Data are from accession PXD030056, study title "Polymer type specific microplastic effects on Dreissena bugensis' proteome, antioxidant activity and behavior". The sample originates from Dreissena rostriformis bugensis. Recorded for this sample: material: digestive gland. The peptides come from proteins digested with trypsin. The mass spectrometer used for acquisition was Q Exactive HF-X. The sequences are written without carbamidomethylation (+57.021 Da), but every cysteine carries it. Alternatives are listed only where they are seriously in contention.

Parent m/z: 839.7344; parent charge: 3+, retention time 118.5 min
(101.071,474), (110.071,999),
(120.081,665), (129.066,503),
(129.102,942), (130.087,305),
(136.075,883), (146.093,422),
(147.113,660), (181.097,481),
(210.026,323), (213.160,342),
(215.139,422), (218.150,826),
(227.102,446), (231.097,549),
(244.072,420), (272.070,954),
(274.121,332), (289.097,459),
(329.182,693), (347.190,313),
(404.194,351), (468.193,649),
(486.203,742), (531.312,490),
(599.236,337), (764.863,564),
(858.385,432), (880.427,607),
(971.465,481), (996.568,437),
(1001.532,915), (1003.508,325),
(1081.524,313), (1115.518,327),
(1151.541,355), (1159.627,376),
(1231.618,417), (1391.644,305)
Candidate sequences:
- QCLTMLELHCTEPEMIALEAK - 90%
Elemental formula: C106H177N27O35S4; Calculated monoisotopic mass: 2516.1783 Da; Precursor error: +1.2 ppm; Cleavages seen: 9 of 20; Precursor neutral mass: 2516.181 Da; Stretches of unproven order: Q1-C2, L3-L8, T11-E12, P13-I16, A17-L18
Fragment ions: 110.07 imm. H, 272.07 b(2)-NH3, 129.10 y(1)-H2O, 1001.53 y(9), 218.15 y(2), 486.20 b(4)-NH3, 329.18 y(3)-H2O, 147.11 y(1), 764.86 y(13)++, 231.10 internal TE, 531.31 y(5), 971.47 b(8)-H2O, 101.07 a(1), 289.10 b(2), 227.10 internal EP, 858.39 b(7)-H2O, 215.14 internal LT, 1231.62 y(11), 274.12 internal CL, 347.19 y(3), 1391.64 y(12), 130.09 y(1)-NH3